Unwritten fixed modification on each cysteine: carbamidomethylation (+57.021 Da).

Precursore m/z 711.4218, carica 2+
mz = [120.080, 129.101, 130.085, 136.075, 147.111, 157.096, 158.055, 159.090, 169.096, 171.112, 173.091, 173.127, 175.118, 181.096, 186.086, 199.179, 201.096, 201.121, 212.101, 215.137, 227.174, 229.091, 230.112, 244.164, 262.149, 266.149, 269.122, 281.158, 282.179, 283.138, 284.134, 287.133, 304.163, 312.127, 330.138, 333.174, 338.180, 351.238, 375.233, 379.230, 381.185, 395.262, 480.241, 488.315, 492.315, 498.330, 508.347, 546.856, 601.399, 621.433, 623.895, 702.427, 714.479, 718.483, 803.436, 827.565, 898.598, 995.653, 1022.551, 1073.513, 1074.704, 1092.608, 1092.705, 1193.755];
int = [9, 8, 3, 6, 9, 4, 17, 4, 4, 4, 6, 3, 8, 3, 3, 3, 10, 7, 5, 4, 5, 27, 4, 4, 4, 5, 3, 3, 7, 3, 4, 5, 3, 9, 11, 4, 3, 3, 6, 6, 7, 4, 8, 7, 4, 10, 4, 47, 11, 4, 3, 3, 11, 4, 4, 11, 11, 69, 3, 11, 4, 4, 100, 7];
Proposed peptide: (carb)-GGATPPALLLLLSR
Assignment confidence: good
Could also be: n/a
Formula: C64H112N18O18; Theoretical neutral mass: 1420.8402 Da; Precursor mass error: -7.8 ppm; Matched intensity: 78%; Protein's organism: Homo sapiens; Observed mass: 1420.829 Da; Residues the ladder does not order: G1-G2
Peaks accounted for: 1092.705 (y10) | 995.653 (y9) | 546.856 (y10++) | 229.091 (b3) | 158.055 (b2) | 714.479 (y6) | 898.598 (y8) | 330.138 (b4) | 601.399 (y5) | 827.565 (y7) | 498.330 (y9++) | 201.096 (a3) | 312.127 (b4-H2O) | 175.118 (y1) | 488.315 (y4) | 201.121 (LS internal) | 1193.755 (y11) | 282.179 (PAL internal) | 375.233 (y3) | 379.230 (PPAL internal) | 173.091 (AT internal) | 212.101 (GAT-H2O internal) | 266.149 (PPA internal) | 227.174 (LL internal) | 508.347 (PALLL internal) | 262.149 (y2) | 169.096 (PA internal) | 1074.704 (y10-H2O) | 803.436 (b9-H2O) | 621.433 (PALLLL internal) | 230.112 (GAT internal) | 492.315 (PPALL internal) | 395.262 (PALL internal) | 623.895 (y12-H2O++) | 173.127 (LS-CO internal) | 199.179 (LL-CO internal)

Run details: Source species: Homo sapiens. Recorded for this sample: clinical group: histologically normal; time: adult; material: monocytes; extract: basic reversed-phase peptide fractionation; method: basic reversed-phase fractionation, LTQ Orbitrap Elite; fraction: 06. Proteolysis: trypsin. MS/MS fragmentation: HCD.